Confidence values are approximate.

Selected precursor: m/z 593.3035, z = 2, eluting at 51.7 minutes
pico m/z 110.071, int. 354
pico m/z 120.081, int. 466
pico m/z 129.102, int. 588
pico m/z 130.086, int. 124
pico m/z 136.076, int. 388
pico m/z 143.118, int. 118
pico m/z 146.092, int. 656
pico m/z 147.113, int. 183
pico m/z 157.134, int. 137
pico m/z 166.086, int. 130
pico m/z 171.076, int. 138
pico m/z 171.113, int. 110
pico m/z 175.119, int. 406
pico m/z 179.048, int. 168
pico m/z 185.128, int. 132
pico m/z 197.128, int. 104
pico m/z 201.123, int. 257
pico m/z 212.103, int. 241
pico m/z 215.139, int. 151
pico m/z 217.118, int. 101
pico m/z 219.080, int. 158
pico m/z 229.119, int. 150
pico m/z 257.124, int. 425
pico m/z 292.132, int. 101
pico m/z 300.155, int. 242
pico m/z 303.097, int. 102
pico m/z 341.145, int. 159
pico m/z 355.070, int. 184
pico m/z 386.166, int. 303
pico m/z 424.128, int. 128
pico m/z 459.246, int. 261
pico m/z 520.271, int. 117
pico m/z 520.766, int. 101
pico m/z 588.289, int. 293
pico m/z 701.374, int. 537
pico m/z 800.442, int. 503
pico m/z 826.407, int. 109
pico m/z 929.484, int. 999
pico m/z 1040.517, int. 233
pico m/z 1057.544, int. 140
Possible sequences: {"(+57.02)-AQEVLEFHR": 0.85}
Formula: C52H80N16O16
Cleavages seen: 7 of 8
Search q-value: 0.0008
Source protein: Retinol-binding protein 3 (RBP3, P12661)
Observed mass: 1184.592 Da
Stretches of unproven order: F7-H8
Explained peaks:
pico m/z 110.071, int. 354 <H immonium>
pico m/z 120.081, int. 466 <F immonium>
pico m/z 129.102, int. 588 <unknown>
pico m/z 130.086, int. 124 <unknown>
pico m/z 136.076, int. 388 <unknown>
pico m/z 143.118, int. 118 <unknown>
pico m/z 146.092, int. 656 <unknown>
pico m/z 147.113, int. 183 <unknown>
pico m/z 157.134, int. 137 <unknown>
pico m/z 166.086, int. 130 <unknown>
pico m/z 171.076, int. 138 <unknown>
pico m/z 171.113, int. 110 <unknown>
pico m/z 175.119, int. 406 <y1>
pico m/z 179.048, int. 168 <unknown>
pico m/z 185.128, int. 132 <unknown>
pico m/z 197.128, int. 104 <unknown>
pico m/z 201.123, int. 257 <internal-EV-CO>
pico m/z 212.103, int. 241 <unknown>
pico m/z 215.139, int. 151 <unknown>
pico m/z 217.118, int. 101 <unknown>
pico m/z 219.080, int. 158 <unknown>
pico m/z 229.119, int. 150 <internal-EV>
pico m/z 257.124, int. 425 <b2>
pico m/z 292.132, int. 101 <unknown>
pico m/z 300.155, int. 242 <unknown>
pico m/z 303.097, int. 102 <unknown>
pico m/z 341.145, int. 159 <unknown>
pico m/z 355.070, int. 184 <unknown>
pico m/z 386.166, int. 303 <b3>
pico m/z 424.128, int. 128 <unknown>
pico m/z 459.246, int. 261 <y3>
pico m/z 520.271, int. 117 <y8-H2O++>
pico m/z 520.766, int. 101 <y8-NH3++>
pico m/z 588.289, int. 293 <y4>
pico m/z 701.374, int. 537 <y5>
pico m/z 800.442, int. 503 <y6>
pico m/z 826.407, int. 109 <unknown>
pico m/z 929.484, int. 999 <y7>
pico m/z 1040.517, int. 233 <y8-NH3>
pico m/z 1057.544, int. 140 <y8>

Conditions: Sample organism: Bos taurus. Conditions of this sample: material: rod outer segment membranes. Protease for the digest: trypsin. Spectra were recorded on Orbitrap Exploris 480 using HCD fragmentation.